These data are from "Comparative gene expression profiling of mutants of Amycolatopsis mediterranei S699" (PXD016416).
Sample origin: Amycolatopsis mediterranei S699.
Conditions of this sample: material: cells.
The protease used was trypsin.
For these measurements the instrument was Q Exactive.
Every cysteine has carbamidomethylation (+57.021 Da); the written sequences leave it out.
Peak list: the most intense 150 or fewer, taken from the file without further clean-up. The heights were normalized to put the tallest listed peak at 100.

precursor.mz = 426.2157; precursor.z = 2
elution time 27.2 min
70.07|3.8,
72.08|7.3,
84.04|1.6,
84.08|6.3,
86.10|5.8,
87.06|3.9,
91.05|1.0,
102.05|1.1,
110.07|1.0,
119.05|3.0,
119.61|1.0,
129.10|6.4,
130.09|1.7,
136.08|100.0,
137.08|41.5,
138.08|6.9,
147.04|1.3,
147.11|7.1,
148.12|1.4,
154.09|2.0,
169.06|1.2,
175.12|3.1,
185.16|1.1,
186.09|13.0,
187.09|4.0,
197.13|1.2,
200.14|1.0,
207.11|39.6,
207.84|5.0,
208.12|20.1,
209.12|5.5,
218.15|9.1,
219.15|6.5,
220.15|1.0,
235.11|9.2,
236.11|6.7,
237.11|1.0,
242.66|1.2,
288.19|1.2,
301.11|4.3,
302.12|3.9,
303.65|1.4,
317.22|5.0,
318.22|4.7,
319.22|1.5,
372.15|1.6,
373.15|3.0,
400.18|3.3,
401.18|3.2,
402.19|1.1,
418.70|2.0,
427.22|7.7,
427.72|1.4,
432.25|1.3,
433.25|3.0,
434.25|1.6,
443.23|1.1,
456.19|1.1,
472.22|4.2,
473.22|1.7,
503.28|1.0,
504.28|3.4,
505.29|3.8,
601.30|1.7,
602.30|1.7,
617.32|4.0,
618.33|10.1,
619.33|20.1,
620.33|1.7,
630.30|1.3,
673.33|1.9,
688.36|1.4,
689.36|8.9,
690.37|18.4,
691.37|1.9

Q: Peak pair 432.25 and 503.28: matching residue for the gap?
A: The observed gap, 71.03, agrees with the residue mass of alanine (A), 71.04.

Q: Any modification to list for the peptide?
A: No modifications to list.

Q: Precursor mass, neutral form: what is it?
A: Mass (neutral) 850.417 Da, computed as (m/z − 1.00728) × 2.

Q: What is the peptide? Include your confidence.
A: YANADVAK
Conf.: 99%

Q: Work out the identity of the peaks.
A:
* 72.08 = Imm-V
* 84.08 = Imm-K-NH3
* 87.06 = Imm-N
* 129.10 = y1-H2O
* 130.09 = y1-NH3
* 136.08 = Imm-Y
* 147.11 = y1
* 148.12 = y1 isotope
* 186.09 = AN internal
* 187.09 = AN internal isotope
* 200.14 = y2-H2O
* 207.11 = a2
* 218.15 = y2
* 235.11 = b2
* 301.11 = NAD internal
* 317.22 = y3
* 372.15 = ANAD internal
* 400.18 = NADV internal
* 432.25 = y4
* 503.28 = y5
* 617.32 = y6
* 688.36 = y7

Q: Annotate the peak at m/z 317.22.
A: What appears at m/z 317.22 is y3, namely the last 3 residues (VAK), charge 1+.